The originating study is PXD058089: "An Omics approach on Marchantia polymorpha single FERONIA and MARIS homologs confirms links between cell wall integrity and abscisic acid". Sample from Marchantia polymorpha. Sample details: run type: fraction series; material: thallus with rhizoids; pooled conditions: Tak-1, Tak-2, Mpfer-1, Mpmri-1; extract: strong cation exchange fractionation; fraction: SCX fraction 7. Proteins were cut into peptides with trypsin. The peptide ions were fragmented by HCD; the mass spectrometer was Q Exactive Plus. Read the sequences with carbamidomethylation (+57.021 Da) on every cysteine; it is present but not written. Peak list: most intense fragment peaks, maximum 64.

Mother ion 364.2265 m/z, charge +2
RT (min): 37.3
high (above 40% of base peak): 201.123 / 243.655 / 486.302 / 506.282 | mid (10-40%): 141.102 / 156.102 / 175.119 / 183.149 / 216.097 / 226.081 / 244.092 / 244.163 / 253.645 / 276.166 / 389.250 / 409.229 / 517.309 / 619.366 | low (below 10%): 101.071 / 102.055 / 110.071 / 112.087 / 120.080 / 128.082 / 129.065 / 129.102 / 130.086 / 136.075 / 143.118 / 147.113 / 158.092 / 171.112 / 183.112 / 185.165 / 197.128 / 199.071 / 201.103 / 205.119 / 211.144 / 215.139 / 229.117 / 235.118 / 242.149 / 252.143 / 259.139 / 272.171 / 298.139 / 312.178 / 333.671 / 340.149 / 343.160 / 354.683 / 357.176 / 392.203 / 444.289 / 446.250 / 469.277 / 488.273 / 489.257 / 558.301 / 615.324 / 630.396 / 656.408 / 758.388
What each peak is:
y1 +R	175.119
y2 +T	276.166
y3 +I	389.250
y4 +P	486.302
y4^2	243.655
y6 +GL	656.408
b2 +AG	129.065
b3 +L	242.149
y1-NH3	158.092
y2-NH3	259.139
y4-NH3	469.277
a2	101.071
imm. R-NH3	112.087
Possible identities:
1. AGLPITR, 99%
Theoretical neutral mass: 726.4388 Da | Error: -0.5 ppm | Cleavages seen: 6 of 6 | Protein: Uncharacterized protein (AXG93_4605s1070, A0A176WP24) | Position in protein: 117-123 | Organism: Marchantia polymorpha
Looks chimeric with: DINELPPHR (3+), giving b2 229.117, y2 312.178, b3 343.160, y3 409.229, y4 506.282, y5 619.366